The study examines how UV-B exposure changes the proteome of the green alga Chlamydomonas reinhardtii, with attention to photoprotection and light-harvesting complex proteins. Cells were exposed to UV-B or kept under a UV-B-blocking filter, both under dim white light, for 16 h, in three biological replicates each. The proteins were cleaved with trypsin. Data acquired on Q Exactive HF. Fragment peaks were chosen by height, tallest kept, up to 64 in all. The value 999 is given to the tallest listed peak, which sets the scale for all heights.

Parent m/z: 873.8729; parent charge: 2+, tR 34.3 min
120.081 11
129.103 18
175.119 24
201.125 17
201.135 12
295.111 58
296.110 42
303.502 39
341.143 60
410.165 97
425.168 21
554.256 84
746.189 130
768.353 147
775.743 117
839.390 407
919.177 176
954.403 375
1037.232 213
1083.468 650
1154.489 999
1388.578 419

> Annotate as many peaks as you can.
175.12	y1 +R
554.26	y4 +EYS
768.35	y6 +VD
839.39	y7 +A
954.40	y8 +D
1083.47	y9 +E
1154.49	y10 +A
1388.58	y12 +SF
341.14	b3-H2O
120.08	F immonium

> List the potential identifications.
ETQSFAEDAVDEYSR
Est. probability: 99%
Lower-ranked matches: none

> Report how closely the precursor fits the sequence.
The mass error is -3.9 ppm, as the calculated m/z is 873.8763.